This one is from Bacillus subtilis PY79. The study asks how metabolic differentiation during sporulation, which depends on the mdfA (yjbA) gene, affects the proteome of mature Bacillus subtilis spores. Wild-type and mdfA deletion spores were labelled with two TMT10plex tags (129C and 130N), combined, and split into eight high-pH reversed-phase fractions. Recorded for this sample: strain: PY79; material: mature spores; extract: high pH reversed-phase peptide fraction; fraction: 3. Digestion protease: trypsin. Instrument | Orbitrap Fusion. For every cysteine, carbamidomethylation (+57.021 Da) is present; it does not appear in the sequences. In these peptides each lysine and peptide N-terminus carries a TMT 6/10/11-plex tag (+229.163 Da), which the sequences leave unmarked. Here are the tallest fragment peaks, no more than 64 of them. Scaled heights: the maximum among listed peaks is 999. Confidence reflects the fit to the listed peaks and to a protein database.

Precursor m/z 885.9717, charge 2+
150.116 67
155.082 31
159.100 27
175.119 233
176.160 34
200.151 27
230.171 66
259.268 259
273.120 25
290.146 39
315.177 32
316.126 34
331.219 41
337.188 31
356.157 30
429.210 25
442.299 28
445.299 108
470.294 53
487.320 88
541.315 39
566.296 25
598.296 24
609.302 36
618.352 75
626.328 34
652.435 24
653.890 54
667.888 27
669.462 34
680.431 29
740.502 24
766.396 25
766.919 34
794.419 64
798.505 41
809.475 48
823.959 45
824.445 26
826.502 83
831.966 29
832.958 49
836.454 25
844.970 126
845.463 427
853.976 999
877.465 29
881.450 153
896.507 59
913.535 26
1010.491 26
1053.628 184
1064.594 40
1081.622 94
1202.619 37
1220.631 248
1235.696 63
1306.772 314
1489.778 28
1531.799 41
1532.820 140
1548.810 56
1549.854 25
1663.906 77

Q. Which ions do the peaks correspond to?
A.
175.119	y1 +R
290.146	y2 +D
331.219	b1 +T
487.320	b2 +R
826.502	b5 +PIE
913.535	b6 +S
1081.622	b8 +PA
541.315	b8++
1235.696	b10 +PG
618.352	b10++
667.888	b11++ +V
273.120	y2-NH3
626.328	y6-CH4SO
794.419	y8-CH4SO
881.450	y9-CH4SO
1010.491	y10-CH4SO
1220.631	y12-CH4SO
470.294	b2-NH3
680.431	b4-NH3
809.475	b5-NH3
896.507	b6-NH3
1064.594	b8-NH3
798.505	a5
1053.628	a8
853.976	precursor-CH4SO++
877.465	precursor-NH3++
230.171	tag ion

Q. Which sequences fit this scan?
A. TRPIESPAPGVM[Oxidation]DR
Chance of being right: 99%

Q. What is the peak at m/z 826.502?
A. That peak, m/z 826.502, is b5: the first 5 residues (TRPIE), charge 1+.

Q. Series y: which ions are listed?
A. y1 and y2.